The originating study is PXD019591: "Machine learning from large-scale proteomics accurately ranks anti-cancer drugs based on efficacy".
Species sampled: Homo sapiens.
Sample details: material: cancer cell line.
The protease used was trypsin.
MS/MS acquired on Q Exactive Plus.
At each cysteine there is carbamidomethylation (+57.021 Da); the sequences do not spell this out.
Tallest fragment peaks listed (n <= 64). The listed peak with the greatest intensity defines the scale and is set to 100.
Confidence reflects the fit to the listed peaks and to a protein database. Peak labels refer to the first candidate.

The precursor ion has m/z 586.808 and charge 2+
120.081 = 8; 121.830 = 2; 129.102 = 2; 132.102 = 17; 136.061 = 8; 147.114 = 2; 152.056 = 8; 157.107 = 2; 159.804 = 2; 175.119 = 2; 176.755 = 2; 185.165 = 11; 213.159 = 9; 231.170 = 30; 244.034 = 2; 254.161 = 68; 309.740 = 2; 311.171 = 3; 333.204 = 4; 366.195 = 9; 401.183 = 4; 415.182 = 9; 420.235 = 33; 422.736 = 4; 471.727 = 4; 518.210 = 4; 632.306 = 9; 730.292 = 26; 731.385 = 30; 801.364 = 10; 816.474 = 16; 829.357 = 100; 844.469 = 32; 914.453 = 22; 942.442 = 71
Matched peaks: 132.102: y1 | 213.159: y2-H2O | 231.170: y2 | 254.161: b2 | 333.204: b3-H2O | 366.195: b7-H3PO4++ | 415.182: b7++ | 420.235: b4-H3PO4 | 422.736: b8-H3PO4++ | 471.727: b8++ | 518.210: b4 | 632.306: b6-H3PO4 | 730.292: b6 | 731.385: b7-H3PO4 | 801.364: a7 | 829.357: b7 | 844.469: b8-H3PO4 | 914.453: a8 | 942.442: b8
Candidate: RPPS[Phospho]PDVIVL
ID confidence: confident
Runners-up: none
Mods: phosphorylation on S4; Bonds covered: 6 of 9; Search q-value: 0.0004; Protein: Transcriptional repressor p66-alpha (GATAD2A, Q86YP4); Protein positions: 97-106; Measured neutral mass: 1171.601 Da; Order not fixed by the main ion series: R1-P2, P3-S4, P5-D6